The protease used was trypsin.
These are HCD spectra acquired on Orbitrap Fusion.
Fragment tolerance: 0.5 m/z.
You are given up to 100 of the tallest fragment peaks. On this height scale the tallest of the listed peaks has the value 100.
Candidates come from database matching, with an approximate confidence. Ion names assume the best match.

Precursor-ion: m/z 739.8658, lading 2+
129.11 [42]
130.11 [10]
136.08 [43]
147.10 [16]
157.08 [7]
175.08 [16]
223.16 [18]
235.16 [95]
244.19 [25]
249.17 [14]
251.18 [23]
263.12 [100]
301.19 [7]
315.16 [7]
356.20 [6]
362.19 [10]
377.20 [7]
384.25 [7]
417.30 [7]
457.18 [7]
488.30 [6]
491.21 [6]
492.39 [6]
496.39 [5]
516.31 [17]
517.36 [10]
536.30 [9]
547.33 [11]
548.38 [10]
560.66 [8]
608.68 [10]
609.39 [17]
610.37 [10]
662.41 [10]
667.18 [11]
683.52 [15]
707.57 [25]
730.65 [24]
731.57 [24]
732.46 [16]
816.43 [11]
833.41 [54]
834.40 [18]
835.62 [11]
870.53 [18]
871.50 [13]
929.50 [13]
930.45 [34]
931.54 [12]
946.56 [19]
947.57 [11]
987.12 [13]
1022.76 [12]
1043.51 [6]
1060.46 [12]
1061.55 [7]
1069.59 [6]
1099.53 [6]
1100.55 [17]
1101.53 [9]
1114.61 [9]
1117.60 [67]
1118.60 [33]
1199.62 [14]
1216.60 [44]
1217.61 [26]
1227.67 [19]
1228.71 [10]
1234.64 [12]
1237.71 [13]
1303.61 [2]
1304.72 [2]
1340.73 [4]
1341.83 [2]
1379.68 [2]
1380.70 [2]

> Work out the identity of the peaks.
249.17: y2 +TE
377.20: y3 +K
491.21: y4 +N
662.41: y6 +NG
833.41: y8 +GN
417.30: y8^2
946.56: y9 +L
1060.46: y10 +N
1117.60: y11 +G
1216.60: y12 +V
1379.68: y13 +Y
263.12: b2 +VY
362.19: b3 +V
931.54: b9
816.43: y8-17
929.50: y9-17
1043.51: y10-17
1099.53: y11-18
1100.55: y11-17
1199.62: y12-17
516.31: b5-17
235.16: a2
136.08: imm Y
834.40: y8 M+1
947.57: y9 M+1
1061.55: y10 M+1
1101.53: y11-17 M+1
1118.60: y11 M+1
1217.61: y12 M+1
1380.70: y13 M+1

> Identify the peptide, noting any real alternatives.
#1 VYVGNLGNNGNKTE - 99%

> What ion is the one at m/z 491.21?
mz=491.21; ion=y4; description=the last 4 residues (NKTE), charge 1+

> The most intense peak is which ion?
The signal at m/z 263.12 corresponds to b2, namely the first 2 residues (VY), charge 1+.

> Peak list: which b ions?
b2, b3 and b9.

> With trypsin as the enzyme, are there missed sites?
The chain stayed uncut after K12, which makes 1.